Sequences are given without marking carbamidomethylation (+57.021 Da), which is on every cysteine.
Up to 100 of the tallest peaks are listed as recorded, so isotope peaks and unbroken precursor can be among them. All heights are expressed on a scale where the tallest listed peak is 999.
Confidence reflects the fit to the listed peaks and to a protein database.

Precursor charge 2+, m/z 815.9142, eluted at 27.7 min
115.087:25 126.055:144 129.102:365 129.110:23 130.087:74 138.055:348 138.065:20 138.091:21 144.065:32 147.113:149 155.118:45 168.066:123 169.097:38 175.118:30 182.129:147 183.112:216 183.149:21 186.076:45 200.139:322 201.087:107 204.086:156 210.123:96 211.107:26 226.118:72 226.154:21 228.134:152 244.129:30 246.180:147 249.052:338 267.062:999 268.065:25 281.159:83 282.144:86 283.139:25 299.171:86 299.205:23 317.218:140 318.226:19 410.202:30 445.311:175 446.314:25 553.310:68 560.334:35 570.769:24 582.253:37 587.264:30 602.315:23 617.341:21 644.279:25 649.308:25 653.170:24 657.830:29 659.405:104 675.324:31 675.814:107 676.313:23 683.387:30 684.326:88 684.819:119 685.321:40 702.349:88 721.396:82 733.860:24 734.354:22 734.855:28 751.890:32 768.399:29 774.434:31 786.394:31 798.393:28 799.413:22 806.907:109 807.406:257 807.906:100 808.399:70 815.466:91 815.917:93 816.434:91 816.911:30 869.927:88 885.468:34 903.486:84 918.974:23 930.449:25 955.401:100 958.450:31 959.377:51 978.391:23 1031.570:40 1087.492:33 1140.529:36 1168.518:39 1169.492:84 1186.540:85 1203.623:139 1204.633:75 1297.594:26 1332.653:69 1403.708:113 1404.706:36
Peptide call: QVAEGDKEDVDKAVK
Est. probability: 99%
PTMs: none
Elemental formula: C68H115N19O27
Precursor mass error: -4.4 ppm
Share of listed intensity explained: 51%
From protein: Aldehyde dehydrogenase, mitochondrial (ALDH2, P05091)
Residues: 67-81
Peak identities: 129.102: y1-H2O | 130.087: y1-NH3 | 147.113: y1 | 200.139: a2 | 201.087: AE internal | 210.123: b2-H2O | 211.107: b2-NH3 | 228.134: b2 | 244.129: DK internal | 246.180: y2 | 281.159: b3-H2O | 282.144: b3-NH3 | 299.171: b3 | 299.205: y3-H2O | 317.218: y3 | 410.202: b4-H2O | 445.311: y4 | 446.314: y4 isotope | 560.334: y5 | 582.253: b6-H2O | 602.315: y11^2 | 649.308: b12-NH3^2 | 657.830: y12-H2O^2 | 659.405: y6 | 684.326: b13-H2O^2 | 684.819: b13-NH3^2 | 685.321: b13-NH3^2 isotope | 702.349: y13^2 | 733.860: b14-H2O^2 | 751.890: y14^2 | 774.434: y7 | 806.907: precursor-H2O^2 | 807.406: precursor-NH3^2 | 807.906: precursor-NH3^2 isotope | 815.917: precursor^2 | 885.468: y8-H2O | 903.486: y8 | 955.401: b9-NH3 | 1031.570: y9 | 1168.518: b11-H2O | 1169.492: b11-NH3 | 1186.540: b11 | 1203.623: y11 | 1204.633: y11 isotope | 1297.594: b12-NH3 | 1332.653: y12 | 1403.708: y13 | 1404.706: y13 isotope

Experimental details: The sample was prepared from Homo sapiens. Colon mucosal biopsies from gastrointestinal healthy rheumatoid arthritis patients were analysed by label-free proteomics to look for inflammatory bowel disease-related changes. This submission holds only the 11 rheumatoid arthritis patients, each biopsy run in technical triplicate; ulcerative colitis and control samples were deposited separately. Conditions of this sample: material: colon mucosa biopsy; clinical group: rheumatoid arthritis, gastrointestinal healthy; method: label-free LC-MS/MS, Q Exactive Plus, positive DDA. Which fragmentation method? HCD.